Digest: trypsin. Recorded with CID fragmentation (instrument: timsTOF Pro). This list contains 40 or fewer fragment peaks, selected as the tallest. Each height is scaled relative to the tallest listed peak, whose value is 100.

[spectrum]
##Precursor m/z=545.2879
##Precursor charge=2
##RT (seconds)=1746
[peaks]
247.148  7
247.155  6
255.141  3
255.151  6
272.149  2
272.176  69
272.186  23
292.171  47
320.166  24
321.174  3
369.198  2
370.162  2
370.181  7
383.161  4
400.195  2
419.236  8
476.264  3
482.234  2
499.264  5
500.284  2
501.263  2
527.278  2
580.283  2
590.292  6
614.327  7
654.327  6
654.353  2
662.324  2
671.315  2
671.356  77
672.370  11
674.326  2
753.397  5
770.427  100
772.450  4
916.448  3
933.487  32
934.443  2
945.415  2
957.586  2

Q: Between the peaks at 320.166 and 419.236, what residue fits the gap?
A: The peaks are 99.070 apart, matching valine (V) with residue mass 99.068.

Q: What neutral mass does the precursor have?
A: First m/z − 1.00728, then × 2: 1088.561 Da.

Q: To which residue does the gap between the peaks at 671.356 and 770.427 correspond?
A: The peaks are 99.071 apart, matching valine (V) with residue mass 99.068.

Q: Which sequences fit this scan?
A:
#1 (cam)-VYVGNLDPR 90%

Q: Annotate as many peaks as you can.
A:
mz,ion
770.427,y7
671.356,y6
272.176,y2
292.171,a2
933.487,y8
320.166,b2
419.236,b3
614.327,y5
370.181,y3-NH3
654.327,y6-NH3
590.292,b5
753.397,y7-NH3
255.141,y2-NH3
916.448,y8-NH3
476.264,b4
369.198,y3-H2O
500.284,y4

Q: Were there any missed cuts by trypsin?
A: No, none.

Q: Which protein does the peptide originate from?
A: Serine/arginine-rich splicing factor RSZ21 (RSZ21, O81127), residues 4 to 12 (shared; other genes: 8).